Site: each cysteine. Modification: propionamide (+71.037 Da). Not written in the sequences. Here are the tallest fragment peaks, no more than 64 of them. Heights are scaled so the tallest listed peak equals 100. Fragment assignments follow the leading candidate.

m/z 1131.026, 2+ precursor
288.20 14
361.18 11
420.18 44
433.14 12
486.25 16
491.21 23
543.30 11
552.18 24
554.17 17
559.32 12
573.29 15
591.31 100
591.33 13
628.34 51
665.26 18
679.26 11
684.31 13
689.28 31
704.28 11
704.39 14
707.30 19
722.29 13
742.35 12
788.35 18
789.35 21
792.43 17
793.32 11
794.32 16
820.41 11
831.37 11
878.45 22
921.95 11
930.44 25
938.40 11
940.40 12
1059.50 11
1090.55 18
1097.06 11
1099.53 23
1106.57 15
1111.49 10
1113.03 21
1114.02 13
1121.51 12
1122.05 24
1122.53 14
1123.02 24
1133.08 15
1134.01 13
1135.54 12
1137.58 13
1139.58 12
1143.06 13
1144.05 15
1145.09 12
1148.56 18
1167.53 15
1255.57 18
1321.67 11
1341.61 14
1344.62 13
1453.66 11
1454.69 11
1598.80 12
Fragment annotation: 288.20 (y2+ +IR), 591.31 (y5+ +SSE), 704.39 (y6+ +I), 878.45 (y8+ +SS), 1106.57 (y10+ +DL), 1321.67 (y12+ +QS), 552.18 (b4+), 665.26 (b5+ +L), 722.29 (b6+ +G), 793.32 (b7+ +A), 940.40 (b8+ +F), 573.29 (y5-H2O+), 704.28 (b6-H2O+), 1122.53 (prec-NH3++), 1123.02 (prec-NH3++ M+1)
Suggested sequence: M[Oxidation]EQM[Oxidation]LGAFQSDLSSISSEIR - almost certain
Chemical formula: C93H153N25O36S2
Calculated mass: 2260.0351 Da
Share of listed intensity explained: 28%
Measured neutral mass: 2260.037 Da

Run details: Source organism: Homo sapiens. Sample details: material: cerebral cortex; clinical group: chronic traumatic encephalopathy; extract: sarkosyl-insoluble fraction. Peptides were generated by digestion with trypsin. The instrument used was timsTOF Pro.